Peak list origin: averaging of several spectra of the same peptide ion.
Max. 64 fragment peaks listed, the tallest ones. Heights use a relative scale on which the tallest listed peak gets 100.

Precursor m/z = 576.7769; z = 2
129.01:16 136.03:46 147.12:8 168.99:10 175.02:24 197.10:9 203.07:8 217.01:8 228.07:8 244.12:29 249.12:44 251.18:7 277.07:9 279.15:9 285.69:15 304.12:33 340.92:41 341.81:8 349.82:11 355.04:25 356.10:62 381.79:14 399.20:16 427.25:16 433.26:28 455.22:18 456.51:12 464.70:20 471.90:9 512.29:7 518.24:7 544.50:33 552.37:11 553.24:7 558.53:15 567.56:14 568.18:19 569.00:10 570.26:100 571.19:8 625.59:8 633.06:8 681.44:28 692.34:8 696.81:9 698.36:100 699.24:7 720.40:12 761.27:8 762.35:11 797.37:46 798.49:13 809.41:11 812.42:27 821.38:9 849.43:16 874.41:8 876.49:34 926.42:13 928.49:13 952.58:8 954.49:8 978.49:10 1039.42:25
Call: E(-18.01)LMVQHEER
P(correct): 99%
Other candidates: none in contention
Molecular formula: C48H77N15O16S | Theoretical neutral mass: 1151.5393 Da | Cleavages seen: 7 of 8 | From protein: Cytochrome bd-I ubiquinol oxidase subunit 1 (cydA, P0ABJ9) | Position in protein: 309-317
Interpreted peaks: y1 = 175.02; a2 = 197.10; y4 2+ = 285.69; y2 = 304.12; y5 2+ = 349.82; b3 = 356.10; y6 2+ = 399.20; a4 = 427.25; y3 = 433.26; b4 = 455.22; y7 2+ = 464.70; y8-H2O 2+ = 512.29; y4 = 570.26; y4 M+1 = 571.19; a6 = 692.34; y5 = 698.36; y5 M+1 = 699.24; b6 = 720.40; y6 = 797.37; y6 M+1 = 798.49; a7 = 821.38; b7 = 849.43; y7 = 928.49; b8 = 978.49

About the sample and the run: The sample was obtained from Escherichia coli. Spectra were acquired by HCD fragmentation. The fragment scans are low resolution (about ±0.5 m/z).